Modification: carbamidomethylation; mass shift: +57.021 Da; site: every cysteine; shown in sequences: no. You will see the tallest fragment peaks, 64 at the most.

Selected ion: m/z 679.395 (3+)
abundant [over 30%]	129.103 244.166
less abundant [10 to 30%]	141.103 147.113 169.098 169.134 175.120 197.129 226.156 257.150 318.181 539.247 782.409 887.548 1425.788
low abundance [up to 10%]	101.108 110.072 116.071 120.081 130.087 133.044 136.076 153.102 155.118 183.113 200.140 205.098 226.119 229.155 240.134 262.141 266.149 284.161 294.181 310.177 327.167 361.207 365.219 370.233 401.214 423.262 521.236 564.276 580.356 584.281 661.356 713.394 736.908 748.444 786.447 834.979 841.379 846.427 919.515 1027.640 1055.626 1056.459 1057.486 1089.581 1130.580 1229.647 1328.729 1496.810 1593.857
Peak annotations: 147.113 (y1), 244.166 (y2), 782.409 (y7), 1089.581 (y10), 736.908 (y13(2+)), 786.447 (y14(2+)), 834.979 (y15(2+)), 200.140 (b2), 129.103 (y1-18), 130.087 (y1-17), 226.156 (y2-18), 183.113 (b2-17), 101.108 (a1), 240.134 (internal APA), 266.149 (internal PAP), 327.167 (internal PQT), 365.219 (internal PAPV), 539.247 (internal PPQTD), 580.356 (internal PVVQR)
Ranked matches:
- KAPAPVVQRPPLPPQTDPK | fairly confident
Modified residues: none
Molecular formula: C93H154N26O25
Share of listed intensity explained: 51%
Backbone bonds with an ion: 8 of 18
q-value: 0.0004
Protein match: Eukaryotic translation initiation factor 2 subunit gamma (NCU02810, Q7SEK4)
Location: 45-63
Observed mass: 2035.163 Da

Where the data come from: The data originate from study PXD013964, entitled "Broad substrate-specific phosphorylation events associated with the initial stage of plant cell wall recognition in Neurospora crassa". The sample under study is from Neurospora crassa. Conditions of this sample: strain: FGSC 2489; genotype: wild type; medium: Vogel's salts, pre-grown on 2% sucrose; treatment: cellobiose; dose: 0.5%; time: 2 minute. Proteolysis: trypsin. The mass spectrometer was Q Exactive.